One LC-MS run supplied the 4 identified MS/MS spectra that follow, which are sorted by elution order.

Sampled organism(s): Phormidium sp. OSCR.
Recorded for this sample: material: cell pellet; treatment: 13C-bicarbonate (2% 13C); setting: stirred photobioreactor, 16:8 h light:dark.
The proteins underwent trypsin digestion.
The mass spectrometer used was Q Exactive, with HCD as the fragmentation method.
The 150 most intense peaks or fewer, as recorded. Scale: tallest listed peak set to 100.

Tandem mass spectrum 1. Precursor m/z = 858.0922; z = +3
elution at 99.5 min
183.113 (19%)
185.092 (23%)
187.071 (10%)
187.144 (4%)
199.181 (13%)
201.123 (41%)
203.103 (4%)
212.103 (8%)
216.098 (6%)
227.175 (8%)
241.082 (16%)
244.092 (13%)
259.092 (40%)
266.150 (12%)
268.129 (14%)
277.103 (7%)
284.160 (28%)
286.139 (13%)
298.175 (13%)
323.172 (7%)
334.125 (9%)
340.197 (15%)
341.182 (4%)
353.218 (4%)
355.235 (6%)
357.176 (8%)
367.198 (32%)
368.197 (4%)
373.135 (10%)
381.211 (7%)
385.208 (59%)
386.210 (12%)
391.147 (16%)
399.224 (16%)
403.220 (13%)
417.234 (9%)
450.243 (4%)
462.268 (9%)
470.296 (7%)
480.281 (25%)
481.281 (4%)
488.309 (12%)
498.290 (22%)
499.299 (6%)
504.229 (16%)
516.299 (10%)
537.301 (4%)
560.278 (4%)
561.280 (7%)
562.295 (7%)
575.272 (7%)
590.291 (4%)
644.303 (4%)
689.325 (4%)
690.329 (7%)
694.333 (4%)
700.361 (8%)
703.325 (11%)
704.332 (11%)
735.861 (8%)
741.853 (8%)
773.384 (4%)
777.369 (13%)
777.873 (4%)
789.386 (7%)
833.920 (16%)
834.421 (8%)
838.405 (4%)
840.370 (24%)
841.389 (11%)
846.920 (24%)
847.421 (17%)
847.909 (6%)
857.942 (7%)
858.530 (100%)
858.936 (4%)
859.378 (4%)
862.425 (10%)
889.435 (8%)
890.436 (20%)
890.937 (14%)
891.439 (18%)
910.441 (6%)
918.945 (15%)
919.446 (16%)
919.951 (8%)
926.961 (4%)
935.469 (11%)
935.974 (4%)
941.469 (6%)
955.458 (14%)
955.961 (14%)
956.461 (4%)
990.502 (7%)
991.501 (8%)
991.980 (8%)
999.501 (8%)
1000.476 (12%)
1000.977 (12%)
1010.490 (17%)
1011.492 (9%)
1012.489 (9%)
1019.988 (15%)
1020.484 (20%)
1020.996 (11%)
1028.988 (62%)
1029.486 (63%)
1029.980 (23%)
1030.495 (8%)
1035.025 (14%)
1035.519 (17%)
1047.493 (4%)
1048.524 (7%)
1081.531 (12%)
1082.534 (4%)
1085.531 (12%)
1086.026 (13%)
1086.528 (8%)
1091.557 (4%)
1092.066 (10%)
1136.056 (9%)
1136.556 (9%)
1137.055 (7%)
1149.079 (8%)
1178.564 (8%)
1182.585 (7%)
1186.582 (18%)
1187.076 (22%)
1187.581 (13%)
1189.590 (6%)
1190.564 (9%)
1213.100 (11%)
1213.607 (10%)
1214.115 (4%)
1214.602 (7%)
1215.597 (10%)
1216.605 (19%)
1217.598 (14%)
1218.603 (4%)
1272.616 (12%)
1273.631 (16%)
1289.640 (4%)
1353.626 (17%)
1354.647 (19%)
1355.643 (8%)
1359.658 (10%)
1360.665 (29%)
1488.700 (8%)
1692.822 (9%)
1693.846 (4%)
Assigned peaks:
277.10,y2 +EE
334.13,y3 +G
391.15,y4 +G
504.23,y5 +L
575.27,y6 +A
703.33,y8 +GA
1353.63,y15
1692.82,y18 +PNK
846.92,y18++
890.44,y19++ +S
918.95,y20++ +G
1000.48,y21++ +Y
1028.99,y22++ +G
1085.53,y23++ +I
1136.06,y24++ +T
1186.58,y25++ +T
201.12,b2 +VT
403.22,b4 +TT
516.30,b5 +I
935.47,b19++
999.50,b21++ +GA
1035.03,b22++ +A
1213.10,b26++
259.09,y2-H2O
373.14,y4-H2O
789.39,y17-H2O++
838.41,y18-NH3++
910.44,y20-NH3++
1019.99,y22-H2O++
183.11,b2-H2O
284.16,b3-H2O
385.21,b4-H2O
498.29,b5-H2O
862.43,b9-H2O
1273.63,b13-NH3
926.96,b19-NH3++
990.50,b21-H2O++
488.31,a5
185.09,internal SP
187.07,internal GE
203.10,internal TT
212.10,internal PN
216.10,internal NT
244.09,internal GGE
340.20,internal PNK
357.18,internal LGGE
417.23,internal TTTI
386.21,b4-H2O iso1
847.42,y18++ iso1
890.94,y19++ iso1
891.44,y19++ iso2
919.45,y20++ iso1
919.95,y20++ iso2
935.97,b19++ iso1
1000.98,y21++ iso1
1020.48,y22-H2O++ iso1
1029.49,y22++ iso1
1029.98,y22++ iso2
1035.52,b22++ iso1
1086.03,y23++ iso1
1086.53,y23++ iso2
1136.56,y24++ iso1
1137.06,y24++ iso2
1187.08,y25++ iso1
1187.58,y25++ iso2
1213.61,b26++ iso1
1214.12,b26++ iso2
ID: VTTTIGYGSPNKANTAGVHGAALGGEE (98%)
Specificity: one end was not made by the enzyme

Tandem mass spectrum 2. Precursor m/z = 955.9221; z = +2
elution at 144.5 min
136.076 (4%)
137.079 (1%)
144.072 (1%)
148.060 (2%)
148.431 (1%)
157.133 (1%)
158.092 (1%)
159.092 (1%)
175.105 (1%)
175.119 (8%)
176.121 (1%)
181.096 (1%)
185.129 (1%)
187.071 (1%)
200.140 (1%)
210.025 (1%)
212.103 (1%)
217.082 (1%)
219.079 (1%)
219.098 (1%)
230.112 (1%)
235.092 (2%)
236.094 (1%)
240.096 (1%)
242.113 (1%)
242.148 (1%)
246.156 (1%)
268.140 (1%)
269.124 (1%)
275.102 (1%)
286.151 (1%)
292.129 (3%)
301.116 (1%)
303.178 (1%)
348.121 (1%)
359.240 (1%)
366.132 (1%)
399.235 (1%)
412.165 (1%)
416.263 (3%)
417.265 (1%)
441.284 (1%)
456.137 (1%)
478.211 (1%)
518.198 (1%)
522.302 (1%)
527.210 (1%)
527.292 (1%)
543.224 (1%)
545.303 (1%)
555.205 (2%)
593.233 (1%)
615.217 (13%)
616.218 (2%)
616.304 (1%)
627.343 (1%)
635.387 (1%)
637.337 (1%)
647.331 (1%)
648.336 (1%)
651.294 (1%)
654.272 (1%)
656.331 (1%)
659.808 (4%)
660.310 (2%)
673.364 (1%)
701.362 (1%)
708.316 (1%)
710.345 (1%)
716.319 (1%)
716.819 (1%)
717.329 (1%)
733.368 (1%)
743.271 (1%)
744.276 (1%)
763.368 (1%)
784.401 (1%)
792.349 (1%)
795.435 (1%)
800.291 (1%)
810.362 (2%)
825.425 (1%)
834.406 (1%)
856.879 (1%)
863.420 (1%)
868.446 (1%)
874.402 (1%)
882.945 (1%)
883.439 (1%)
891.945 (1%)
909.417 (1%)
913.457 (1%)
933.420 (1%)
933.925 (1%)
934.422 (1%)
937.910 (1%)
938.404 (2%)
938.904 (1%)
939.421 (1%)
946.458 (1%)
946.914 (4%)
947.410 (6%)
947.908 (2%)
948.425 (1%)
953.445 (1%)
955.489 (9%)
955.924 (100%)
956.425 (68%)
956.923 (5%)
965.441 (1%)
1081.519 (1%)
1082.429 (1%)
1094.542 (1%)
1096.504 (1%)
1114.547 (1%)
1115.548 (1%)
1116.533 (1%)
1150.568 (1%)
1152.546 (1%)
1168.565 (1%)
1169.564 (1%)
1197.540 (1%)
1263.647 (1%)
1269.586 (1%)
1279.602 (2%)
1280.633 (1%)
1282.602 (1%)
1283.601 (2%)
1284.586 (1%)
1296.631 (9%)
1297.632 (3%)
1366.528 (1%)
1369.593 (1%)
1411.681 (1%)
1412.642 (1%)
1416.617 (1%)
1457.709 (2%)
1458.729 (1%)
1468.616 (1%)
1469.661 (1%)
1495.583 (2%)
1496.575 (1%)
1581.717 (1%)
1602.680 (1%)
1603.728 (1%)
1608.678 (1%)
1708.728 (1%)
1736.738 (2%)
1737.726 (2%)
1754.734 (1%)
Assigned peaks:
175.12,y1 +R
303.18,y2 +Q
416.26,y3 +I
545.30,y4 +E
673.36,y5 +Q
1168.57,y9
1296.63,y10 +Q
810.36,y12++ +WD[+21.9819]
874.40,y13++ +Q
292.13,b2 +YQ
478.21,b3 +W
615.22,b4 +D[+21.9819]
743.27,b5 +Q
800.29,b6 +G
1366.53,b10
1495.58,b11 +E
1608.68,b12 +I
1736.74,b13 +Q
158.09,y1-NH3
286.15,y2-NH3
399.24,y3-NH3
527.29,y4-H2O
656.33,y5-NH3
784.40,y6-NH3
1094.54,y8-NH3
1150.57,y9-H2O
1279.60,y10-NH3
1416.62,y11-NH3
708.32,y11-H2O++
1602.68,y12-NH3
275.10,b2-NH3
1708.73,a13
946.91,precursor-H2O++
947.41,precursor-NH3++
955.92,precursor++
242.15,internal IQ
136.08,immonium Y
159.09,immonium W
137.08,immonium Y iso1
176.12,y1 iso1
417.27,y3 iso1
616.22,b4 iso1
744.28,b5 iso1
947.91,precursor-NH3++ iso1
956.43,precursor++ iso1
956.92,precursor++ iso2
1169.56,y9 iso1
1297.63,y10 iso1
1496.58,b11 iso1
ID: YQWDQGYFQQEIQR with a sodium ion in place of a proton (+21.982 Da) (unlocalised) (90%)

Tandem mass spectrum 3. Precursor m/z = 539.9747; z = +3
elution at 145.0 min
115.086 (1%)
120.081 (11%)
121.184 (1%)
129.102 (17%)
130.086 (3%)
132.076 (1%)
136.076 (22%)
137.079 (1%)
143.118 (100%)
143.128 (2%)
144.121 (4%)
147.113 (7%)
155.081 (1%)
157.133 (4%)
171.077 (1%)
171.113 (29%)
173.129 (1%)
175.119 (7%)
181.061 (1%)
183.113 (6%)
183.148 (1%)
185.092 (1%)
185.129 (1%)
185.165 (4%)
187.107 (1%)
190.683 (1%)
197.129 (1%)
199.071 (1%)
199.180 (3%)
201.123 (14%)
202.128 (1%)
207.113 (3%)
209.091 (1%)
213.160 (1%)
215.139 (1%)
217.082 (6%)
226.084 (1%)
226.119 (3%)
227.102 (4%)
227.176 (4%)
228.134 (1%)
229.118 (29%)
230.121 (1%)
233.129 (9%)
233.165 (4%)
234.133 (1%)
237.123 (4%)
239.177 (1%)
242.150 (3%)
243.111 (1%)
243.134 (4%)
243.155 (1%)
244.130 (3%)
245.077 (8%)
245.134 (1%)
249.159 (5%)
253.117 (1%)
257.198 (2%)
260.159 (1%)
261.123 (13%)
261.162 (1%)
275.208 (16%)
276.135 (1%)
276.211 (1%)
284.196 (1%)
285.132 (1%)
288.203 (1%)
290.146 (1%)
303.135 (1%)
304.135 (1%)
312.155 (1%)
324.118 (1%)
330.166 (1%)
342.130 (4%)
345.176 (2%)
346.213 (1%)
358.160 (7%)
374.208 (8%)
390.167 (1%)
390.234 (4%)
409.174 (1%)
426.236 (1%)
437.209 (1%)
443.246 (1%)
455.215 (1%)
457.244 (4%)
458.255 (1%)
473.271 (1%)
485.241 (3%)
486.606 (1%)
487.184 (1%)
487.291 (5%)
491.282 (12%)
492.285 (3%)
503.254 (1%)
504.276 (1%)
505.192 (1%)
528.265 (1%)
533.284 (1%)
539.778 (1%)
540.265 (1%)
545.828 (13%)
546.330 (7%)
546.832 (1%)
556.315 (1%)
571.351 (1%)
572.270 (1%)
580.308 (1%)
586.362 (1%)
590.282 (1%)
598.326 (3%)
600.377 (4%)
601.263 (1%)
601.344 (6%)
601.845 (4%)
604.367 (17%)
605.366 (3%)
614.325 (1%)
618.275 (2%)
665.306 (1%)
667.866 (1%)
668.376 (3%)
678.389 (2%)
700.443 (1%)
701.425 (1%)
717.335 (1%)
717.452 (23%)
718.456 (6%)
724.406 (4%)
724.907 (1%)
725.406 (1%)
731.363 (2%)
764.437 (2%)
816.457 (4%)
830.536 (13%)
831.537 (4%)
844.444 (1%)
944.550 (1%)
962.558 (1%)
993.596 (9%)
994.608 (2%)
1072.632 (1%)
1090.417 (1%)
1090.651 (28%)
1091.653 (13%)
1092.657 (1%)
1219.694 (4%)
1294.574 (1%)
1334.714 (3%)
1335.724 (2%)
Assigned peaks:
147.11,y1 +K
275.21,y2 +K
390.23,y3 +D
491.28,y4 +T
604.37,y5 +L
717.45,y6 +L
830.54,y7 +I
993.60,y8 +Y
1090.65,y9 +P
545.83,y9++
1219.69,y10 +E
1334.71,y11 +D
667.87,y11++
724.41,y12++ +L
171.11,b2 +AV
284.20,b3 +L
528.27,b5 +DE
129.10,y1-H2O
130.09,y1-NH3
257.20,y2-H2O
187.11,y3-NH3++
473.27,y4-H2O
586.36,y5-H2O
1072.63,y9-H2O
601.34,y10-H2O++
143.12,a2
185.17,internal VL-CO
197.13,internal LT-H2O
199.07,internal TD-H2O
199.18,internal IL-CO
201.12,internal LD-CO
209.09,internal EP-H2O
213.16,internal VL
215.14,internal LT
217.08,internal TD
227.10,internal EP
227.18,internal IL
229.12,internal LD
233.13,internal PY-CO
244.13,internal DK
245.08,internal DE
261.12,internal PY
312.16,internal LTD-H2O
324.12,internal DEP-H2O
330.17,internal LTD
342.13,internal DEP
345.18,internal TDK
358.16,internal LDE
374.21,internal PYI
390.17,internal EPY
455.22,internal LDEP
487.29,internal PYIL
505.19,internal DEPY
600.38,internal PYILL
701.43,internal PYILLT
136.08,immonium Y
137.08,immonium Y iso1
144.12,a2 iso1
202.13,internal LD-CO iso1
230.12,internal LD iso1
234.13,internal PY-CO iso1
245.13,internal DK iso1
276.21,y2 iso1
492.29,y4 iso1
546.33,y9++ iso1
546.83,y9++ iso2
601.85,y10-H2O++ iso1
605.37,y5 iso1
718.46,y6 iso1
724.91,y12++ iso1
725.41,y12++ iso2
831.54,y7 iso1
994.61,y8 iso1
1091.65,y9 iso1
1092.66,y9 iso2
1335.72,y11 iso1
ID: AVLDEPYILLTDKK (90%) or AVLDEPYILITDKK (5%)
These differ only by I and L, which have the same mass.

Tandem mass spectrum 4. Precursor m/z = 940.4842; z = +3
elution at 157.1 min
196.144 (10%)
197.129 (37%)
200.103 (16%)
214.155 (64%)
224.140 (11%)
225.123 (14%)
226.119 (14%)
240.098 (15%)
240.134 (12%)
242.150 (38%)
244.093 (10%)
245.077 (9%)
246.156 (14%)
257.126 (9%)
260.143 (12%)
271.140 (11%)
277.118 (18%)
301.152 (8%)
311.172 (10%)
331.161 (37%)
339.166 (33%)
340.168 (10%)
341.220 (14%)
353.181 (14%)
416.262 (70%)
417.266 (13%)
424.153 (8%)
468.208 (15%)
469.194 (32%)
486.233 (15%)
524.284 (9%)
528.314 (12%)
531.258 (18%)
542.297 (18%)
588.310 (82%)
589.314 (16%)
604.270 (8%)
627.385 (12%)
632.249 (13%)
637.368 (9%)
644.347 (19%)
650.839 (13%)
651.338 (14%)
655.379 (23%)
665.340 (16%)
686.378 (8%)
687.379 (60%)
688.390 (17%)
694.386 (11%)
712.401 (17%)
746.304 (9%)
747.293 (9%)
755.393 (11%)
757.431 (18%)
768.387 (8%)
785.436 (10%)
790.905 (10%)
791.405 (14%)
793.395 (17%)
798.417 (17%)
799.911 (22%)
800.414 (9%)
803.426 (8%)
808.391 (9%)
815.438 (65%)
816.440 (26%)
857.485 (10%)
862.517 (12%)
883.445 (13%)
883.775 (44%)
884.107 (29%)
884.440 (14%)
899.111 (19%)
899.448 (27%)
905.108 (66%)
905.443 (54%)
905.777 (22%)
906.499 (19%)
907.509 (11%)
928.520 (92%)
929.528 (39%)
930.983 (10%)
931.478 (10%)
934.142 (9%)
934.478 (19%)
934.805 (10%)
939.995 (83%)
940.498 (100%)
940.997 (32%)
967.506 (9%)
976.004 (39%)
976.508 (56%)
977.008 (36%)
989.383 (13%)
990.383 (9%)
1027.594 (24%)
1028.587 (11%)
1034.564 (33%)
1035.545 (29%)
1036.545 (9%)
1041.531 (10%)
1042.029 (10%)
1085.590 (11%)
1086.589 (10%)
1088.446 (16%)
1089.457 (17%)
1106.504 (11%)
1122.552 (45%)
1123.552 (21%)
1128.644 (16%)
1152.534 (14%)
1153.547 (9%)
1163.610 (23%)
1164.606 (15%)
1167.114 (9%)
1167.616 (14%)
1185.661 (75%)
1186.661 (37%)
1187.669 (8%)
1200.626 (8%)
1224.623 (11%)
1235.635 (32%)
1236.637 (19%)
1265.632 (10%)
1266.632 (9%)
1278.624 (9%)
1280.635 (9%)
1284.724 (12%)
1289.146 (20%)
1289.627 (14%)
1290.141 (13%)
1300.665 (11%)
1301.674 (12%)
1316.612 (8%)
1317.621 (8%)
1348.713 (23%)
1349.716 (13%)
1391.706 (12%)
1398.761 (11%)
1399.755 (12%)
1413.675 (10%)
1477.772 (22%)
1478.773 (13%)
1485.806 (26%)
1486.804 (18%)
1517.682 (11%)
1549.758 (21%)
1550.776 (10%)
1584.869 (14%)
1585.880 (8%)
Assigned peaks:
246.16,y2 +AR
416.26,y4 +GI
588.31,y6 +GD
687.38,y7 +V
815.44,y8 +Q
928.52,y9 +L
1027.59,y10 +V
1128.64,y11 +T
1185.66,y12 +G
1284.72,y13 +V
1398.76,y14 +N
1485.81,y15 +S
1584.87,y16 +V
1167.11,y22++
1224.62,y23++ +D
1289.15,y24++ +E
242.15,b2 +QI
798.42,y8-NH3
1280.64,y24-NH3++
224.14,b2-H2O
225.12,b2-NH3
353.18,b3-H2O
468.21,b4-H2O
469.19,b4-NH3
632.25,b5-NH3
746.30,b6-H2O
989.38,b8-H2O
1088.45,b9-H2O
1316.61,b11-NH3
1517.68,b13-NH3
808.39,b14-H2O++
1278.62,b24-NH3++
214.16,a2
934.14,precursor-H2O+++
934.48,precursor-NH3+++
244.09,internal DQ
245.08,internal ED
271.14,internal NVG
301.15,internal VSN
341.22,internal VLQ
417.27,y4 iso1
589.31,y6 iso1
816.44,y8 iso1
929.53,y9 iso1
934.81,precursor-NH3+++ iso1
990.38,b8-H2O iso1
1089.46,b9-H2O iso1
1167.62,y22++ iso1
1186.66,y12 iso1
1187.67,y12 iso2
1317.62,b11-NH3 iso1
1399.76,y14 iso1
1486.80,y15 iso1
1585.88,y16 iso1
ID: QIEDYDQDVKVSNVGTVLQVGDGIAR picked at isotope +1 (99%)